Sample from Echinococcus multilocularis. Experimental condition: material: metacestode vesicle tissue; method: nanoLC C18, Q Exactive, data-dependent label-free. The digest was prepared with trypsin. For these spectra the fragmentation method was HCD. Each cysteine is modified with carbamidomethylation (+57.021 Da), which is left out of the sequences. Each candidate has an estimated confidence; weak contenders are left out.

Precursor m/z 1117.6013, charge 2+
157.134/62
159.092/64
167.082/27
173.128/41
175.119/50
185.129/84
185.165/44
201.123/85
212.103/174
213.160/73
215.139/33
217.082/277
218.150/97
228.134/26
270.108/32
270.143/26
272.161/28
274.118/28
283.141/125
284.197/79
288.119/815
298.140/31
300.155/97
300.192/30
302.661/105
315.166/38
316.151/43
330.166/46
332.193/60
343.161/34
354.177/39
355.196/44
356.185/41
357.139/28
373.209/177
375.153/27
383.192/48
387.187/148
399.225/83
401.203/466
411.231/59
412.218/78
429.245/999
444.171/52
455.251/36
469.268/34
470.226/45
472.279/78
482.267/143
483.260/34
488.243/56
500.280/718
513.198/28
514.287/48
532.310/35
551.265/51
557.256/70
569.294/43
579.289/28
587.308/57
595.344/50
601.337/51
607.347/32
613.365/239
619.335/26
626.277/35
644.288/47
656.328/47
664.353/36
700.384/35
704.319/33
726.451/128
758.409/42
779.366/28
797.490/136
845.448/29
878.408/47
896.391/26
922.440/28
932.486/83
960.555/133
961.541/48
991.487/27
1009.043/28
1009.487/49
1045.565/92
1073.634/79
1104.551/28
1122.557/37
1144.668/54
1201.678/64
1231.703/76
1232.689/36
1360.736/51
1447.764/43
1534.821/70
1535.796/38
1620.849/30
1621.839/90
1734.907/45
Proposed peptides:
1) TDAIVLSSSESALYALLAPNAK: 0.99
Modifications: none | Molecular formula: C99H164N24O34 | Matched intensity: 72% | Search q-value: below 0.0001 | Protein match: T-cell immunomodulatory protein (tip, S0ERX7) | Residues the ladder does not order: T1-D2, A21-K22
Annotated peaks: 157.13 (internal-AI-CO); 185.13 (internal-AI); 185.17 (internal-IV-CO); 201.12 (y2-NH3); 212.10 (internal-PN); 213.16 (internal-IV); 217.08 (b2); 218.15 (y2); 270.11 (b3-H2O); 272.16 (internal-SAL); 283.14 (internal-APN); 284.20 (internal-AIV); 288.12 (b3); 300.16 (internal-DAI); 300.19 (internal-VLS); 315.17 (y3-NH3); 332.19 (y3); 354.18 (internal-APNA); 373.21 (a4); 375.15 (internal-SESA); 383.19 (b4-H2O); 399.23 (internal-DAIV); 401.20 (b4); 412.22 (y4-NH3); 429.25 (y4); 472.28 (a5); 482.27 (b5-H2O); 483.26 (y5-NH3); 500.28 (b5); 595.34 (b6-H2O); 607.35 (y12-H2O 2+); 613.37 (b6); 700.38 (b7); 726.45 (y7); 797.49 (y8); 960.56 (y9); 1073.63 (y10); 1144.67 (y11); 1231.70 (y12); 1360.74 (y13); 1447.76 (y14); 1534.82 (y15); 1621.84 (b16); 1734.91 (b17)